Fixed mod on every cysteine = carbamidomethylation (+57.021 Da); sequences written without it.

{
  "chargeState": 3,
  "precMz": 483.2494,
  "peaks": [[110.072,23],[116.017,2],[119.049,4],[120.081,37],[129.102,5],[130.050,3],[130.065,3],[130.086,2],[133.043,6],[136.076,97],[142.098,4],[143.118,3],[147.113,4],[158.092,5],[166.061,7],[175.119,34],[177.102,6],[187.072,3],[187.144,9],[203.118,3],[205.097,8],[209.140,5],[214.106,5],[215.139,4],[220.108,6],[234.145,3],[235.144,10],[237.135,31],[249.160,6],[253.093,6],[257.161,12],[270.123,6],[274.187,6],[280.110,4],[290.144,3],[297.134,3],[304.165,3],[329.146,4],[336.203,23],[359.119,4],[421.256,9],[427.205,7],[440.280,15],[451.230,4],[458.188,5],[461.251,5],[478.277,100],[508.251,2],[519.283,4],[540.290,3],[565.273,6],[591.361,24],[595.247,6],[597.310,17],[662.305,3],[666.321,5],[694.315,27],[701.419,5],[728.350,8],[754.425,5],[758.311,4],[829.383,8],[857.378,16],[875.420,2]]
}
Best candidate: VHVN(deam)GGEYIGFVR (prob. 99%)
Modifications: deamidation on N4
Theoretical neutral mass: 1446.7256 Da
Backbone bonds with an ion: 11 of 12
Protein match: ER membrane protein complex subunit 7 homolog (LOC118266496, A0A2H1VV04)
Position in protein: 56-68
Taxon: Spodoptera frugiperda
Precursor neutral mass: 1446.726 Da
Assignments:
| m/z | ion |
|---|---|
| 478.277 | y4 |
| 136.076 | imm. Y |
| 120.081 | imm. F |
| 175.119 | y1 |
| 237.135 | b2 |
| 694.315 | b7 |
| 591.361 | y5 |
| 110.072 | imm. H |
| 336.203 | b3 |
| 857.378 | b8 |
| 257.161 | y2-NH3 |
| 421.256 | y3 |
| 205.097 | internal-GF |
| 829.383 | a8 |
| 565.273 | b6 |
| 274.187 | y2 |
| 177.102 | internal-GF-CO |
| 754.425 | y6 |
| 666.321 | y12-NH3++ |
| 158.092 | y1-NH3 |
| 209.140 | a2 |
| 461.251 | y4-NH3 |
| 451.230 | b4 |
| 329.146 | internal-VN(deam)GG |
| 359.119 | internal-N(deam)GGE |
| 304.165 | internal-GFV |
| 187.072 | internal-GE |
| 508.251 | b5 |

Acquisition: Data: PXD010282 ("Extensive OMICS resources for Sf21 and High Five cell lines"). The study covers Spodoptera frugiperda and Trichoplusia ni. Recorded for this sample: strain: Sf21; material: cells; extract: tryptic peptides, high pH reversed-phase prefractionated; method: MaxQuant Andromeda peak list, HCD FTMS. Enzymatic digestion was performed using trypsin. Multiply charged fragments may be listed at their singly charged m/z, since the data were charge-deconvoluted.